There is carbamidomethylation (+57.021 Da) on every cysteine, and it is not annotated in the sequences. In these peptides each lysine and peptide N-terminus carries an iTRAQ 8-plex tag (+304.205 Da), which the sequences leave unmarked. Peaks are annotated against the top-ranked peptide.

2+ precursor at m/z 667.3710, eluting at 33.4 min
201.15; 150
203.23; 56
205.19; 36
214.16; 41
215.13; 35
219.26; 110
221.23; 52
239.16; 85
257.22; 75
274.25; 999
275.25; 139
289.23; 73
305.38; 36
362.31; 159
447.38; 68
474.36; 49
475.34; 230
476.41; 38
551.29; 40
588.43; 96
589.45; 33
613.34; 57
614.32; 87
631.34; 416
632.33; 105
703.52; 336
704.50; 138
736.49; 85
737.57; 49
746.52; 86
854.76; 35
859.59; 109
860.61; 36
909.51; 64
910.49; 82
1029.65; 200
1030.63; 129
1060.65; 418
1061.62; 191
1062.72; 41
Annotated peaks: y2-NH3 257.22; y2 274.25; b1 362.31; a2 447.38; b2 475.34; b2 M+1 476.41; b3 588.43; b3 M+1 589.45; y5-H2O 613.34; y5-NH3 614.32; y5 631.34; y5 M+1 632.33; b4 703.52; b4 M+1 704.50; y6 746.52; y7 859.59; y7 M+1 860.61; b7 1060.65; b7 M+1 1061.62
Best hit: GILDQNDVR
Reliability: firm
Competing matches: none in contention
Modifications: only the fixed ones
Molecular formula: C49[13C]7H96N17[15N]O19
Mass error: -2.2 ppm
Matched intensity: 70%
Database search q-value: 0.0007
Source protein: Prostamide/prostaglandin F synthase (Prxl2b, D3ZVR7)
Order taken from the database: Q5-D7, V8-R9

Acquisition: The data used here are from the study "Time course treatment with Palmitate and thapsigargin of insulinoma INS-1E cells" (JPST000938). Organism(s): Rattus rattus. Proteins were cut into peptides with trypsin. Peptides were fragmented with CID and the spectra were recorded on LTQ Orbitrap Velos. Fragment masses are of low resolution, good to about 0.5 m/z.